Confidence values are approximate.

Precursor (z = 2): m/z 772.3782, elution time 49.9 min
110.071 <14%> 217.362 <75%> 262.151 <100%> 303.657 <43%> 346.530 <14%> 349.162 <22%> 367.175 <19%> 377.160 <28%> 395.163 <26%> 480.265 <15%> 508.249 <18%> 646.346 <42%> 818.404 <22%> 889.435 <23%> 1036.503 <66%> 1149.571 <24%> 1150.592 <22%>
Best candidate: EAGHLFAGDGIVDSR (probable, 90%)
PTMs: none | Formula: C66H102N20O23 | Calculated monoisotopic mass: 1542.7427 Da | Precursor mass error: -0.5 ppm | Matched intensity: 63% | Bonds covered: 6 of 14 | Protein: Dienelactone hydrolase family protein (IGS65_000375, A0AAX1K3P4) | Order not fixed by the main ion series: E1-H4, G8-D9, G10-D13, S14-R15
Peaks accounted for:
y2 262.151
y6 646.346
y8 818.404
y9 889.435
y10 1036.503
y11 1149.571
b4 395.163
b5 508.249
b4-H2O 377.160
immonium H 110.071

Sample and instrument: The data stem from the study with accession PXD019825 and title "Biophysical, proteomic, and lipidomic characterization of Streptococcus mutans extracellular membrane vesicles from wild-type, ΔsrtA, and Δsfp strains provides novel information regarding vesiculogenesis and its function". The sample under study is from Streptococcus mutans serotype C. Conditions of this sample: material: cytoplasmic membrane; medium: Terleckyj defined medium; genotype: wild type. Proteins were cut into peptides with trypsin. MS/MS acquired on Q Exactive HF.